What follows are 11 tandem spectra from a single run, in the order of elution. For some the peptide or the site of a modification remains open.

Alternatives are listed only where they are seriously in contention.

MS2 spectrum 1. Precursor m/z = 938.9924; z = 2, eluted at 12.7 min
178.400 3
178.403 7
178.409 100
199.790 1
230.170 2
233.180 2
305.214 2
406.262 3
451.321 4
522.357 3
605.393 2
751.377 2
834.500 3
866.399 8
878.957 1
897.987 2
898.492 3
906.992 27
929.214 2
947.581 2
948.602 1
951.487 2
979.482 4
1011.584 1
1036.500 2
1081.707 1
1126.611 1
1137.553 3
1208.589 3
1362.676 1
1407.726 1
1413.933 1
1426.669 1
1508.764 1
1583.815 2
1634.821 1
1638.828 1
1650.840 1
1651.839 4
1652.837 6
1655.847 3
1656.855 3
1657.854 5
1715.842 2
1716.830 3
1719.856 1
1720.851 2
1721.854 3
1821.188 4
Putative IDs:
1. (+304.21)-TC(+57.02)GGADIGTAM(+15.99)AK(+304.21) 0.99
Explained peaks: 305.21: cleaved tag, 406.26: b1, 451.32: y1, 522.36: y2, 605.39: y3-CH4SO, 751.38: b5, 834.50: y6-CH4SO, 866.40: b6, 898.49: y6, 906.99: p-CH4SO++, 947.58: y7-CH4SO, 951.49: a7, 979.48: b7, 1011.58: y7, 1036.50: b8, 1126.61: y8, 1137.55: b9, 1208.59: b10, 1407.73: y12-CH4SO, 1426.67: b12

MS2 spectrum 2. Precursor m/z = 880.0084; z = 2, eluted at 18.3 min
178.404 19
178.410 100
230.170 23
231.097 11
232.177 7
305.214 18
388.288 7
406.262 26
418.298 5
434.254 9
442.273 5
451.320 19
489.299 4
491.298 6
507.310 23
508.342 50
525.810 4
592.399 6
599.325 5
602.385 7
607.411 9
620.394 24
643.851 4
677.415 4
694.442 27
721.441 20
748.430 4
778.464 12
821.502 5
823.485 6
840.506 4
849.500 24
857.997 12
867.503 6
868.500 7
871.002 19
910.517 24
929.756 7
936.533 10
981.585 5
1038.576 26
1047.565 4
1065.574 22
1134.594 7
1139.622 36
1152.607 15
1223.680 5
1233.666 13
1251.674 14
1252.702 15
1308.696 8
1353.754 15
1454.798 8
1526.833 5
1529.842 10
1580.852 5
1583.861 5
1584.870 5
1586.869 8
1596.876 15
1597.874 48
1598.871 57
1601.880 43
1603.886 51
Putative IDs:
1. (+304.21)-TTITGASESVGK(+304.21) 0.99
Explained peaks: 305.21: cleaved tag, 406.26: b1, 451.32: y1, 489.30: b2-H2O, 507.31: b2, 508.34: y2, 592.40: a3, 602.39: b3-H2O, 607.41: y3, 620.39: b3, 677.42: y4-NH3, 694.44: y4, 721.44: b4, 778.46: b5, 821.50: a6, 823.49: y5, 849.50: b6, 871.00: p-H2O++, 910.52: y6, 936.53: b7, 1038.58: y8, 1047.57: b8-H2O, 1065.57: b8, 1134.59: b9-H2O, 1139.62: y9, 1152.61: b9, 1223.68: a10, 1233.67: b10-H2O, 1251.67: b10, 1252.70: y10, 1308.70: b11, 1353.75: y11

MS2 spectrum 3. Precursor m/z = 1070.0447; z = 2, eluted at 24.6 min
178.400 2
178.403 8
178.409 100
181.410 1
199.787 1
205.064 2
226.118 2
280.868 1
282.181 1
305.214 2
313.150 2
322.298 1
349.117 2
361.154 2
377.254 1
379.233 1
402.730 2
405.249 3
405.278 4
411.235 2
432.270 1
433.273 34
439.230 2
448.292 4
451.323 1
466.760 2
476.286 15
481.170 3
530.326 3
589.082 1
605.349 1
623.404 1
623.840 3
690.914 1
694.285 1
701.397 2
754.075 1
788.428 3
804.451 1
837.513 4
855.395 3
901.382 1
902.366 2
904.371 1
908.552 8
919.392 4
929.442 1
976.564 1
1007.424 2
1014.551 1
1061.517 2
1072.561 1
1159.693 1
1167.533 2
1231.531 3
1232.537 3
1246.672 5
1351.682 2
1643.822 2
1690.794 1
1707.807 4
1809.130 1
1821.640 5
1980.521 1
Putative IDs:
1. (+304.21)-QPPPLAPQSPQGGVM(+15.99)GGSN 0.85
Explained peaks: 282.18: internal PLA, 305.21: cleaved tag, 313.15: internal PQS, 349.12: internal M(+15.99)GGS, 361.15: internal GGVM(+15.99), 379.23: internal PPLA, 405.25: internal PPPL, 405.28: a1, 433.27: b1, 439.23: internal PQGGV, 476.29: internal PPPLA, 481.17: y5, 530.33: b2, 694.29: y8, 837.51: b5, 855.40: y10-CH4SO, 901.38: y10-H2O, 902.37: y10-NH3, 908.55: b6, 919.39: y10, 1167.53: y13-CH4SO, 1231.53: y13, 1232.54: y13 13C

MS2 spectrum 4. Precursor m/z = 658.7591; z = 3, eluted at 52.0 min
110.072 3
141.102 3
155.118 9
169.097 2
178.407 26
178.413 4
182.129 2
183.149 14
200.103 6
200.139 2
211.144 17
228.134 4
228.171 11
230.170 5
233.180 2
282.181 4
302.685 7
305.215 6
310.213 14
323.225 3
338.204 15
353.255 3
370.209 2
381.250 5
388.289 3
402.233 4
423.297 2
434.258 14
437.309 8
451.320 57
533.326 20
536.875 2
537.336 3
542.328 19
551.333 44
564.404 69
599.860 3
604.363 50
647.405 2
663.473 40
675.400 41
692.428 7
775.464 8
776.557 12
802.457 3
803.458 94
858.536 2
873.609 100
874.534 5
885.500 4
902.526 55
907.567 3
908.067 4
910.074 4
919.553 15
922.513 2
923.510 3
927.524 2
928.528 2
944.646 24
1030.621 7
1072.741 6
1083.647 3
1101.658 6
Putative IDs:
1. EVAAQVK(+304.21)APLVLK(+304.21) 0.99
Explained peaks: 141.10: internal AP-CO, 169.10: internal AP, 183.15: internal PL-CO, 200.10: internal AQ, 200.14: internal QV-CO, 211.14: internal PL, 228.13: internal QV, 282.18: internal APL, 305.22: cleaved tag, 310.21: internal PLV, 370.21: internal VAAQ, 381.25: internal APLV, 423.30: internal PLVL, 437.31: y5++, 451.32: y1, 542.33: b8-H2O++, 551.33: b8++, 564.40: y2, 599.86: b9++, 663.47: y3, 776.56: y4, 873.61: y5, 944.65: y6, 1030.62: b7, 1083.65: b8-H2O, 1101.66: b8

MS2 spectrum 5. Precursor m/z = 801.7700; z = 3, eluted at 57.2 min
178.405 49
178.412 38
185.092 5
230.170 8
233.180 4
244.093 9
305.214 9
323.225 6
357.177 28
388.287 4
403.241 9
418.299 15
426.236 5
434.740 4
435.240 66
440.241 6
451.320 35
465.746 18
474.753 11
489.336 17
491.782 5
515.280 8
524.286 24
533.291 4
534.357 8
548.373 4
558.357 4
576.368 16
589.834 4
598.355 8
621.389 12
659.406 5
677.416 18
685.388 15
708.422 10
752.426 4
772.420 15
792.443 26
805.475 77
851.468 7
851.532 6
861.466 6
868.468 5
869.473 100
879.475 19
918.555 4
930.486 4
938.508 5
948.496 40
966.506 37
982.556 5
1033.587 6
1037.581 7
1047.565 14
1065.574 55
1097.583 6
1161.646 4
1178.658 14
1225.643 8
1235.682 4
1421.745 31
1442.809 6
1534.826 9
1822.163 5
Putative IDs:
1. (+304.21)-LASTN(+0.98)SSVLGADLPSSM(+15.99)K(+304.21) 0.99
Explained peaks: 185.09: internal PS, 244.09: internal GAD, 305.21: cleaved tag, 357.18: internal LGAD, 403.24: y5-CH4SO++, 418.30: b1, 426.24: y5-H2O++, 435.24: y5++, 451.32: y1, 489.34: b2, 491.78: y6++, 534.36: y2-CH4SO, 548.37: a3, 558.36: b3-H2O, 576.37: b3, 598.36: y2, 621.39: y3-CH4SO, 659.41: b4-H2O, 677.42: b4, 685.39: y3, 708.42: y4-CH4SO, 772.42: y4, 792.44: b5, 805.48: y5-CH4SO, 851.47: y5-H2O, 861.47: b6-H2O, 869.47: y5, 879.48: b6, 918.56: y6-CH4SO, 938.51: a7, 948.50: b7-H2O, 966.51: b7, 982.56: y6, 1033.59: y7-CH4SO, 1037.58: a8, 1047.57: b8-H2O, 1065.57: b8, 1097.58: y7, 1161.65: y9-CH4SO, 1178.66: b9, 1225.64: y9, 1235.68: b10, 1421.75: b12, 1534.83: b13

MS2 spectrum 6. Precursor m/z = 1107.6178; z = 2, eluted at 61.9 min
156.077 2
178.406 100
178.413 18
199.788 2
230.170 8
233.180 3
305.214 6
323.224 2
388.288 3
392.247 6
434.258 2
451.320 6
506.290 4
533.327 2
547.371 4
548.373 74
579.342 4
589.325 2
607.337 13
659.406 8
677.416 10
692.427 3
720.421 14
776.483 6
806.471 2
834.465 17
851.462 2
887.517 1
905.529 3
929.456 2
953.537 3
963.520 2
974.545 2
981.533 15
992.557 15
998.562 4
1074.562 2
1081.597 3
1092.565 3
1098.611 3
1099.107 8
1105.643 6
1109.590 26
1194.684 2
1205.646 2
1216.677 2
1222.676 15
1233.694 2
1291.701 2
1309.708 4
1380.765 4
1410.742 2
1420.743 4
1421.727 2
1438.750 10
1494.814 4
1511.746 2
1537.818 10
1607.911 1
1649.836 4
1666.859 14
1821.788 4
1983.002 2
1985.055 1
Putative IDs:
1. (+304.21)-SNTLNFQISEVEPK(+304.21) 0.99
Explained peaks: 305.21: cleaved tag, 392.25: b1, 451.32: y1, 506.29: b2, 548.37: y2, 579.34: a3, 589.33: b3-H2O, 607.34: b3, 659.41: y3-H2O, 677.42: y3, 692.43: a4, 720.42: b4, 776.48: y4, 806.47: a5, 834.47: b5, 887.52: y5-H2O, 905.53: y5, 953.54: a6, 963.52: b6-H2O, 974.55: y6-H2O, 981.53: b6, 992.56: y6, 1081.60: a7, 1092.57: b7-NH3, 1098.61: p-H2O++, 1099.11: p-NH3++, 1105.64: y7, 1109.59: b7, 1194.68: a8, 1205.65: b8-NH3, 1216.68: y8-NH3, 1222.68: b8, 1233.69: y8, 1291.70: b9-H2O, 1309.71: b9, 1380.77: y9, 1420.74: b10-H2O, 1421.73: b10-NH3, 1438.75: b10, 1494.81: y10, 1537.82: b11, 1607.91: y11, 1649.84: b12-NH3, 1666.86: b12

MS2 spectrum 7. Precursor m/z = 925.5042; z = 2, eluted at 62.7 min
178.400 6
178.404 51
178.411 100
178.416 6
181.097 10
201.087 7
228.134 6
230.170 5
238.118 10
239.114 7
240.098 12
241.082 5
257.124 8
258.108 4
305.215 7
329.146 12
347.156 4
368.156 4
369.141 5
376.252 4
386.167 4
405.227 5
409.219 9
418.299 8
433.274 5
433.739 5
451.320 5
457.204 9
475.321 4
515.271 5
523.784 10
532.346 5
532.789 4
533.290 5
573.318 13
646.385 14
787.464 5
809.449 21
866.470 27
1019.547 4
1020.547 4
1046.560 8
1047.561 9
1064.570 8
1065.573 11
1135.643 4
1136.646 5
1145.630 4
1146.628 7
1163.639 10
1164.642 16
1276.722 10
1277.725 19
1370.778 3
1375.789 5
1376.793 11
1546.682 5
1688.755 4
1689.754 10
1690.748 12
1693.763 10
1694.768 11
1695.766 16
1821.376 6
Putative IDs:
1. (+304.21)-LGGNYGPTVLVQQEA 0.99
Explained peaks: 201.09: y2-H2O, 305.22: cleaved tag, 329.15: y3-H2O, 347.16: y3, 368.16: internal QQE-H2O, 386.17: internal QQE, 418.30: b1, 457.20: y4-H2O, 475.32: b2, 532.35: b3, 646.39: b4, 809.45: b5, 866.47: b6, 1046.56: b8-H2O, 1047.56: b8-H2O 13C, 1064.57: b8, 1065.57: b8 13C, 1135.64: a9, 1136.65: a9 13C, 1145.63: b9-H2O, 1163.64: b9, 1276.72: b10, 1375.79: b11

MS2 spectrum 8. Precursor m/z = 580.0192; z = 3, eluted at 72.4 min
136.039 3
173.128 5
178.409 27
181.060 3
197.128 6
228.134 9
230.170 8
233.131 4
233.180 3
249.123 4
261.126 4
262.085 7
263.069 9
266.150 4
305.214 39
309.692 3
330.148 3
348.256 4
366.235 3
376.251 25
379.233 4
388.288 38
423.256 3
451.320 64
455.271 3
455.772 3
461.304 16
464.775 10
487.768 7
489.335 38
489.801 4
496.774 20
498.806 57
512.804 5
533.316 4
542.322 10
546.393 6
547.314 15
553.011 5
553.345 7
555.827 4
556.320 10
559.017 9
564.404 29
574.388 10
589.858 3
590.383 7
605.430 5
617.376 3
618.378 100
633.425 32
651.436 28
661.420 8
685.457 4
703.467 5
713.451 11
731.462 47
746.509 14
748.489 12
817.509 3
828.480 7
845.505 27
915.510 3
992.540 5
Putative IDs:
1. (+304.21)-ALELNM(+15.99)LS(-18.01)LK(+304.21) 0.80
Explained peaks: 228.13: internal LN, 233.13: internal M(+15.99)L-CO, 261.13: internal M(+15.99)L, 262.09: internal NM(+15.99), 305.21: cleaved tag, 330.15: internal M(+15.99)LS(-18.01), 348.26: a1, 376.25: b1, 451.32: y1, 489.34: b2, 546.39: y2-H2O, 564.40: y2, 590.38: a3, 618.38: b3, 633.43: y3, 703.47: a4, 713.45: b4-H2O, 731.46: b4, 746.51: y4, 817.51: a5, 828.48: b5-NH3, 845.51: b5, 992.54: b6

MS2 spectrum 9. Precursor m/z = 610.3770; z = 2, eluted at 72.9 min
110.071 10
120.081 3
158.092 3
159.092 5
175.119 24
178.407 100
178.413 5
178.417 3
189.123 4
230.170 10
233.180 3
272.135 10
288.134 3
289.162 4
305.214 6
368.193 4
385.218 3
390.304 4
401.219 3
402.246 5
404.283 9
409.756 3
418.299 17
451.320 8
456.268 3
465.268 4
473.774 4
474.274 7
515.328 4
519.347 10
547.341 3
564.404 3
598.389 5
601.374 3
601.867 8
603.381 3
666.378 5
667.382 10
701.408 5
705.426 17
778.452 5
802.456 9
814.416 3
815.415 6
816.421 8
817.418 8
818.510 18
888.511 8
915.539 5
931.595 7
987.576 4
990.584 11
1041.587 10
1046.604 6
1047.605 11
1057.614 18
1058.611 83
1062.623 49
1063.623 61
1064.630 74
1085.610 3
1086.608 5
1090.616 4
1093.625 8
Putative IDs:
1. (+304.21)-LTWILNR 0.99
Explained peaks: 158.09: y1-NH3, 159.09: imm(W), 175.12: y1, 272.14: y2-NH3, 289.16: y2, 305.21: cleaved tag, 385.22: y3-NH3, 390.30: a1, 401.22: internal TWI, 402.25: y3, 418.30: b1, 515.33: y4, 519.35: b2, 601.37: p-H2O++, 601.87: p-NH3++, 701.41: y5, 705.43: b3, 802.46: y6, 818.51: b4, 931.60: b5

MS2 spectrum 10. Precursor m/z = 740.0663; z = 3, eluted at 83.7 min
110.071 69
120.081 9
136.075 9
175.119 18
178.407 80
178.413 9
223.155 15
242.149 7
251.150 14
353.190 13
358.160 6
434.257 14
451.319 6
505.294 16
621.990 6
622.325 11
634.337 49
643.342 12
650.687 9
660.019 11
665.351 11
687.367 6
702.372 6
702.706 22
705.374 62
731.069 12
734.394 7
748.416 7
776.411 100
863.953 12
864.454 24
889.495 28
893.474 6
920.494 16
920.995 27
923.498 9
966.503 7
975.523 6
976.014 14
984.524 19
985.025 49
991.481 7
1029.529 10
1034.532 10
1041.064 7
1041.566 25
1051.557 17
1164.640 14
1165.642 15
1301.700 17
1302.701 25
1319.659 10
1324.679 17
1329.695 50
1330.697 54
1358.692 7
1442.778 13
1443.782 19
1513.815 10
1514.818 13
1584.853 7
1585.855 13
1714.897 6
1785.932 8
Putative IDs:
1. (+304.21)-EAEAAIYHLQLFEE(-18.01)LR 0.40
2. (+304.21)-EAEAAIYHLQLFE(-18.01)ELR 0.40
Explained peaks (first sequence): 110.07: imm(H), 120.08: imm(F), 136.08: imm(Y), 175.12: y1, 223.16: internal HL-CO, 242.15: internal LQ, 251.15: internal HL, 434.26: b1, 505.29: b2, 634.34: b3, 665.35: y10++, 687.37: b4-H2O, 705.37: b4, 734.39: p-NH3+++, 748.42: a5, 776.41: b5, 889.50: b6, 1302.70: b9, 1329.70: y10, 1330.70: y10 13C, 1442.78: y11, 1443.78: y11 13C, 1513.82: y12, 1514.82: y12 13C, 1584.85: y13, 1585.86: y13 13C

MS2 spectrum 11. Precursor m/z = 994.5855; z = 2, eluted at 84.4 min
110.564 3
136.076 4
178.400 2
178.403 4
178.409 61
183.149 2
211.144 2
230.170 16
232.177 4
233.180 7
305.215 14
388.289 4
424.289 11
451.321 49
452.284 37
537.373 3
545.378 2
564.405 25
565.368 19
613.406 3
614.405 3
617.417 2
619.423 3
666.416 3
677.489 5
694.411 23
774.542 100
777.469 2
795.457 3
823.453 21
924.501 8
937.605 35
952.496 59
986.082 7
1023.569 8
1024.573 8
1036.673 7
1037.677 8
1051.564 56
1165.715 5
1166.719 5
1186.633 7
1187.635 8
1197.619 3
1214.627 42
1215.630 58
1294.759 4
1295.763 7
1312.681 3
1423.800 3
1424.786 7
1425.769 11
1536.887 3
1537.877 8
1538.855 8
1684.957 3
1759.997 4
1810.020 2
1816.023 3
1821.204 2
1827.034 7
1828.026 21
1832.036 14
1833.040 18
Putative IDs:
1. (+304.21)-FLEEEVYPLLK(+304.21) 0.99
Explained peaks: 136.08: imm(Y), 183.15: internal PL-CO, 211.14: internal PL, 305.22: cleaved tag, 424.29: a1, 451.32: y1, 452.28: b1, 537.37: a2, 564.41: y2, 565.37: b2, 666.42: a3, 677.49: y3, 694.41: b3, 774.54: y4, 795.46: a4, 823.45: b4, 924.50: a5, 937.61: y5, 952.50: b5, 1023.57: a6, 1024.57: a6 13C, 1036.67: y6, 1037.68: y6 13C, 1051.56: b6, 1165.72: y7, 1166.72: y7 13C, 1186.63: a7, 1187.64: a7 13C, 1214.63: b7, 1215.63: b7 13C, 1294.76: y8, 1423.80: y9, 1536.89: y10

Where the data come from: The sample was taken from Homo sapiens. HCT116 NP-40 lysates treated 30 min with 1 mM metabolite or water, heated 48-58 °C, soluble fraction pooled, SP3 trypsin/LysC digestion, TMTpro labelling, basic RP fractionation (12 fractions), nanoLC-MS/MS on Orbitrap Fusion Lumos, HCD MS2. Sample details: strain: HCT116; material: cell lysate; extract: soluble fraction after 48-58 °C heat gradient; multiplexed treatments: water control, O-acetyl-ADP-ribose, ADP-ribose, nicotinamide, NAD, AMP (1 mM each). The peptides come from proteins digested with trypsin. Tandem mass spectra were obtained on Orbitrap Fusion Lumos by means of HCD fragmentation.